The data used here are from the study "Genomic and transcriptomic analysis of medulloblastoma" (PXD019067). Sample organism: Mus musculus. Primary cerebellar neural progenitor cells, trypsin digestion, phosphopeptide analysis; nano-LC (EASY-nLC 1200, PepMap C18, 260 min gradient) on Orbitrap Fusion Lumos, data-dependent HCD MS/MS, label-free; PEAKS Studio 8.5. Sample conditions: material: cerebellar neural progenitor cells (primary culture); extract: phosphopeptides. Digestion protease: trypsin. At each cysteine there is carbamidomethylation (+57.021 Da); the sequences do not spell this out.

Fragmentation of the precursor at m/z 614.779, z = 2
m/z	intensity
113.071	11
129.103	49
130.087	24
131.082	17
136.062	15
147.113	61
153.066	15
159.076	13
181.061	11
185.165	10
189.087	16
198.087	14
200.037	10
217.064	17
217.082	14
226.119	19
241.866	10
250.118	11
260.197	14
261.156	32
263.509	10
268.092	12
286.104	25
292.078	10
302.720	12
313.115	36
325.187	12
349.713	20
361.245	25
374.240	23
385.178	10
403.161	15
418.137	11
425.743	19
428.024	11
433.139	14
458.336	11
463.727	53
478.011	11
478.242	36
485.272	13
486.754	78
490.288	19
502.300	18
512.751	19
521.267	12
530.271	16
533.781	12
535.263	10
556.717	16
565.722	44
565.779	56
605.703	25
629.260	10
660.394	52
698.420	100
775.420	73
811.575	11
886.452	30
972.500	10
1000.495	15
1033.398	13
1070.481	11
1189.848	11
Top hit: ASS[Phospho]QDGLETLK, probability 99%
Mods: phosphorylation on S3
Monoisotopic mass: 1227.5384 Da
Share of listed intensity explained: 34%
Bond coverage: 7 of 10
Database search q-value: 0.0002
Protein match: Nuclear protein MDM1 (Mdm1, Q9D067)
Position in protein: 554-564
Taxon: Mus musculus
Order not shown by the fragments: A1-S2, S3-Q4, G6-L7
Explained peaks: y9-H3PO4(2+) = 486.75, y7 = 775.42, y1 = 147.11, y6 = 660.39, y1-H2O = 129.10, y8-NH3 = 886.45, y3 = 361.25, y1-NH3 = 130.09, y4 = 490.29, a2 = 131.08, y10-H3PO4(2+) = 530.27, y2 = 260.20, b2 = 159.08, y9 = 1070.48, y9-H3PO4 = 972.50